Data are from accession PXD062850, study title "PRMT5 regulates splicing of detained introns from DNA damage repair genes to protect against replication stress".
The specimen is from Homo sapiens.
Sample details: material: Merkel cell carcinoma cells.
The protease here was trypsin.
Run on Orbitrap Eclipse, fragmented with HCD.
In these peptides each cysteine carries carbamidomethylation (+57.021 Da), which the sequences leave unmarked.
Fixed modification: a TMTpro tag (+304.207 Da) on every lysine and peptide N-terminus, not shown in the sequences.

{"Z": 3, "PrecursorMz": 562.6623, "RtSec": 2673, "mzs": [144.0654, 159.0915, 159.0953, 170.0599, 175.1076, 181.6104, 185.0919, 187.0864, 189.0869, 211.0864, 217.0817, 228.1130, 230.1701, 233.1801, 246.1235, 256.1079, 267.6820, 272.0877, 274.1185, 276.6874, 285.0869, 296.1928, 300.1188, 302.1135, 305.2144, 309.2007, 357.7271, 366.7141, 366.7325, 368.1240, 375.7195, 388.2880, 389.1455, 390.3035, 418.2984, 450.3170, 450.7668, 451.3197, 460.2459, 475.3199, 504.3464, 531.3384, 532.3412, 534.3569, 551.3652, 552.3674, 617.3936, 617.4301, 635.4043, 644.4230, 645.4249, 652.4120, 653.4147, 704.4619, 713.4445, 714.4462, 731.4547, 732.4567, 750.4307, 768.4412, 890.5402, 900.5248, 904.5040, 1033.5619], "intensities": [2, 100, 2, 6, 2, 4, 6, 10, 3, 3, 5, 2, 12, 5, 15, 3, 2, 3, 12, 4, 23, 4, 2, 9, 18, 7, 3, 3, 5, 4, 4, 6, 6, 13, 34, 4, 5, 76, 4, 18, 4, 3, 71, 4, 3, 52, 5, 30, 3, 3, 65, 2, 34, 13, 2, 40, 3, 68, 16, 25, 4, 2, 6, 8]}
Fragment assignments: 451.3197 = y1+ +K, 552.3674 = y2+ +T, 276.6874 = y2++, 653.4147 = y3+ +T, 768.4412 = y4+ +D, 418.2984 = b1+ +I, 475.3199 = b2+ +G, 532.3412 = b3+ +G, 645.4249 = b4+ +L, 732.4567 = b5+ +S, 1033.5619 = b7+ +WD, 534.3569 = y2-H2O+, 267.6820 = y2-H2O++, 635.4043 = y3-H2O+, 750.4307 = y4-H2O+, 375.7195 = y4-H2O++, 714.4462 = b5-H2O+, 900.5248 = b6-H2O+, 390.3035 = a1+, 504.3464 = a3+, 617.4301 = a4+, 704.4619 = a5+, 189.0869 = DT-CO internal, 217.0817 = DT internal, 246.1235 = SW-CO internal, 256.1079 = SW-H2O internal, 274.1185 = SW internal, 302.1135 = WD internal, 389.1455 = SWD internal, 159.0915 = immonium W, 305.2144 = tag ion
Candidate: IGGLSWDTTK
Estimated confidence: very strong, 99%
Could also be: -
Mods: only the fixed ones
Elemental formula: C64[13C]14H126N14[15N]4O22
Calculated mass: 1684.9645 Da
Precursor error: +0.3 ppm
Cleavages seen: 9 of 9
Protein match: Heterogeneous nuclear ribonucleoprotein D0 (HNRNPD, Q14103)
Protein positions: 101-110